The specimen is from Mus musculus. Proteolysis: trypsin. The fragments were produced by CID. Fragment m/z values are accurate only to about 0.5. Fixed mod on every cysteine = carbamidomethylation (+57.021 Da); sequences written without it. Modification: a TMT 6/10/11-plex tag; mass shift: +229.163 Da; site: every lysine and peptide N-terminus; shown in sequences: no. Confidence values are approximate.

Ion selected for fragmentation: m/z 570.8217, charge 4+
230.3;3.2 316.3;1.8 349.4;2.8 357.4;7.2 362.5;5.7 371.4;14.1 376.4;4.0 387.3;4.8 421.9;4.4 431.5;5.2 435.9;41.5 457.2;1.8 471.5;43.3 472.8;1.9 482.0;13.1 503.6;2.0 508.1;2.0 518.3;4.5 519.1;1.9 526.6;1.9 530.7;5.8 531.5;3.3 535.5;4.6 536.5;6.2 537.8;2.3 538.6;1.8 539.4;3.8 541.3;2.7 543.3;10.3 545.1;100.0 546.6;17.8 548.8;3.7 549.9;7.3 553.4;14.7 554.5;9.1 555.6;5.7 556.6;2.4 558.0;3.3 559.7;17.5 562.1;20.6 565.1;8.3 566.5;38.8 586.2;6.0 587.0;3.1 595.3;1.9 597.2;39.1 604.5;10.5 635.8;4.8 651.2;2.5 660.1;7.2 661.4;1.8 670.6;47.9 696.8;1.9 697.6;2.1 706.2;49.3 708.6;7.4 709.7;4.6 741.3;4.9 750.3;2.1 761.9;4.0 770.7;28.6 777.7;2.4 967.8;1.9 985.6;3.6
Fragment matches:
- 376.4: y1 +K
- 482.0: y4++ +TQK
- 546.6: y5++ +E
- 597.2: y6++ +T
- 670.6: y7++ +F
- 706.2: y8++ +A
- 770.7: y9++ +E
- 559.7: y10+++ +H
- 604.5: b3 +CLT
- 741.3: b4 +H
- 371.4: b4++
- 435.9: b5++ +E
- 471.5: b6++ +A
- 545.1: b7++ +F
- 660.1: b9++ +TE
- 566.5: precursor-H2O++++
Peptide candidates:
- CLTHEAFTETQKK [99%]
Elemental formula: C92[13C]12H169N22[15N]3O29S | Mass error: +1.1 ppm | Bond coverage: 8 of 12 | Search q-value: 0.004 | Species: Mus musculus | Neutral mass: 2279.258 Da